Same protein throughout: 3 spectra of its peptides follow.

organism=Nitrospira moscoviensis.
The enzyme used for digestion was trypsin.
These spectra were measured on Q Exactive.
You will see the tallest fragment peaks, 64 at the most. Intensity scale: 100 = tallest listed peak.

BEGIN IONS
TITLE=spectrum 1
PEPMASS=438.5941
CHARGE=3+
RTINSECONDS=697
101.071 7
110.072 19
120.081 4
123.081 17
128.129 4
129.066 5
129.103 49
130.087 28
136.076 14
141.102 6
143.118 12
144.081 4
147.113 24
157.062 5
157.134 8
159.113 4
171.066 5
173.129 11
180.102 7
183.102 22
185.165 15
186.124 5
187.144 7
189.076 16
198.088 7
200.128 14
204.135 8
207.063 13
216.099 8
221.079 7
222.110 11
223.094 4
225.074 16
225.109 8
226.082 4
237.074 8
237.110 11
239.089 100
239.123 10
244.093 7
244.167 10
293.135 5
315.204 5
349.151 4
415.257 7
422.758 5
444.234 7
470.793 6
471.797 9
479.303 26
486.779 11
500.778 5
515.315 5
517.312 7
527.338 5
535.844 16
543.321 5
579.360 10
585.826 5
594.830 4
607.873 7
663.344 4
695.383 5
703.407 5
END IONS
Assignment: (+27.99)-AGSIIVRQRGTK (confidence 85%); alternatively none of these (confidence 15%)
Assignments: immonium Q at 101.071, a(2) at 129.066, y(1)-H2O at 129.103, y(1)-NH3 at 130.087, y(1) at 147.113, b(2) at 157.062, a(3) at 216.099, b(3)-H2O at 226.082, b(3) at 244.093, y(7)(2+) at 422.758, y(8)-NH3(2+) at 470.793, y(8)(2+) at 479.303, y(9)(2+) at 535.844, y(10)(2+) at 579.360, y(11)(2+) at 607.873

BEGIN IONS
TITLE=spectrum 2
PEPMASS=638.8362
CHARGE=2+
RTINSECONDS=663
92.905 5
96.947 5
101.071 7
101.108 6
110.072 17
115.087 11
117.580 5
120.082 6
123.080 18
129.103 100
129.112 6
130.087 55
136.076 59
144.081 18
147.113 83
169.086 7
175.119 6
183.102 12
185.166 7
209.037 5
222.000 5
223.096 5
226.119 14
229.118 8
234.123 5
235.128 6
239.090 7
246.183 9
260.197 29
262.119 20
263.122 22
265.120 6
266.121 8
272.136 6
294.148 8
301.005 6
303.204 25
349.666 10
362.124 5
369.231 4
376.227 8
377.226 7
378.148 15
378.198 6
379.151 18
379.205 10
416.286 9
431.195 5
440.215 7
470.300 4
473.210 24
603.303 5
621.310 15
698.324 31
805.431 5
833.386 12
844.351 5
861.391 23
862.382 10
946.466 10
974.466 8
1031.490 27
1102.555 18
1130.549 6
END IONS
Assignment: RDSNPQYLGVK (confidence 99%)
Assignments: immonium Q at 101.071, immonium K at 101.108, y(1)-H2O at 129.103, a(1) at 129.112, y(1)-NH3 at 130.087, immonium Y at 136.076, y(1) at 147.113, internal PQ at 226.119, y(2) at 246.183, b(2) at 272.136, y(3) at 303.204, b(6)(2+) at 349.666, y(4) at 416.286, b(7)(2+) at 431.195, b(4) at 473.210, b(6) at 698.324, a(7) at 833.386, b(7)-NH3 at 844.351, b(7) at 861.391, b(8) at 974.466, b(9) at 1031.490, y(10)-H2O at 1102.555, b(10) at 1130.549

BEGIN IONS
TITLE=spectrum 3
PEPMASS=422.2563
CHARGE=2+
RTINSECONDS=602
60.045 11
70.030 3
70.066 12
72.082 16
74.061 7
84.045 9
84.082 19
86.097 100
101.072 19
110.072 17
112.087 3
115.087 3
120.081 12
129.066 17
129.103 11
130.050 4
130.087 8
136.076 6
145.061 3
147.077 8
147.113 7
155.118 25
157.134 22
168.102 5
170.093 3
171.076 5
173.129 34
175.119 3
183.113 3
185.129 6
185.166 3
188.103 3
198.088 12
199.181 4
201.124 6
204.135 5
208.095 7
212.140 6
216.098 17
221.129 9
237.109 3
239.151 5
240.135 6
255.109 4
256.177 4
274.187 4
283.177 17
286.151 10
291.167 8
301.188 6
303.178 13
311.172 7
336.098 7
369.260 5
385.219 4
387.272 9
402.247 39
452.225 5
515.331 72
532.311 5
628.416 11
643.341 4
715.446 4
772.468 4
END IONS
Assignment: AGSIIVRQ (confidence 99%)
Assignments: immonium S at 60.045, immonium V at 72.082, immonium Q-NH3 at 84.045, immonium L/I at 86.097, a(2) at 101.072, immonium R-NH3 at 112.087, b(2) at 129.066, y(1)-NH3 at 130.050, internal GS at 145.061, y(1) at 147.077, internal SI-CO at 173.129, internal SI-H2O at 183.113, a(3) at 188.103, b(3)-H2O at 198.088, internal SI at 201.124, b(3) at 216.098, internal VR at 256.177, y(2)-NH3 at 286.151, y(2) at 303.178, b(4)-H2O at 311.172, internal IVR at 369.260, y(3)-NH3 at 385.219, y(3) at 402.247, y(4) at 515.331, y(5) at 628.416, y(6) at 715.446, y(7) at 772.468

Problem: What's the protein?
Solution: Large ribosomal subunit protein bL27 (rpmA, A0A0K2G8Y6).

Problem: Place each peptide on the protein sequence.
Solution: RDSNPQYLGVK (14-24), AGSIIVRQ (33-40), AGSIIVRQRGTK (33-44).

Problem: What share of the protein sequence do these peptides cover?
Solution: 26%, that is 23 of 87 residues.